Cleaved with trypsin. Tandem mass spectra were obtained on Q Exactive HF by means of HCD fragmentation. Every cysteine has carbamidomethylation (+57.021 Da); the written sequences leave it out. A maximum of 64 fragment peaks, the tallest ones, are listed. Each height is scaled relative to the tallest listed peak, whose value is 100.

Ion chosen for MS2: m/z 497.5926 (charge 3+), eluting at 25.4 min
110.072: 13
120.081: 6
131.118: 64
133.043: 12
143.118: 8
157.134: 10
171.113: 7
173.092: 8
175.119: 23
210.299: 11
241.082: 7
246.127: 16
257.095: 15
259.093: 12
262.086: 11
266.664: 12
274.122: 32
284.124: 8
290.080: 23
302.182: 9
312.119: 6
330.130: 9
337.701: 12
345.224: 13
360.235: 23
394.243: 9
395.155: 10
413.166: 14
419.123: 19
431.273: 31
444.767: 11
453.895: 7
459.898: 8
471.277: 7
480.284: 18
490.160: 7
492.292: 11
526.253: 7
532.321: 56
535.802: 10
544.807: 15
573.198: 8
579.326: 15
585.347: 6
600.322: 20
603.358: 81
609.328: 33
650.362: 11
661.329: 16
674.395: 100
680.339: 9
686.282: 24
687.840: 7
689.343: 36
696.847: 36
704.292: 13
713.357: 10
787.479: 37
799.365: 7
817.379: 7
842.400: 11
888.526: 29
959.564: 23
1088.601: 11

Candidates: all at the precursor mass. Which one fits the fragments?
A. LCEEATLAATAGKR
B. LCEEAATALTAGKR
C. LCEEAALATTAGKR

Final answer: A, LCEEATLAATAGKR. Match counts for b and y ions: 22 for A, 14 for B and 14 for C.

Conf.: near certain, 99%
Ion assignments: [(175.119, "y1"), (360.235, "y3"), (431.273, "y4"), (532.321, "y5"), (266.664, "y5^2"), (603.358, "y6"), (302.182, "y6^2"), (674.395, "y7"), (337.701, "y7^2"), (787.479, "y8"), (394.243, "y8^2"), (888.526, "y9"), (444.767, "y9^2"), (959.564, "y10"), (480.284, "y10^2"), (1088.601, "y11"), (544.807, "y11^2"), (609.328, "y12^2"), (689.343, "y13^2"), (459.898, "y13^3"), (274.122, "b2"), (704.292, "b6"), (817.379, "b7"), (585.347, "y6-18"), (471.277, "y10-18^2"), (535.802, "y11-18^2"), (600.322, "y12-18^2"), (680.339, "y13-18^2"), (686.282, "b6-18"), (799.365, "b7-18"), (246.127, "a2"), (173.092, "int. AT"), (241.082, "int. EE-18"), (259.093, "int. EE"), (262.086, "int. CE-28"), (290.080, "int. CE"), (312.119, "int. EEA-18"), (330.130, "int. EEA"), (419.123, "int. CEE"), (490.160, "int. CEEA"), (133.043, "imm. C(cam)")]
Probably mixed in: VAEREGAEASFAVR (3+, m/z 497.92): b2 171.113, y3 345.224, y4 492.292, y5 579.326, y6 650.362, b7 713.357, b8 842.400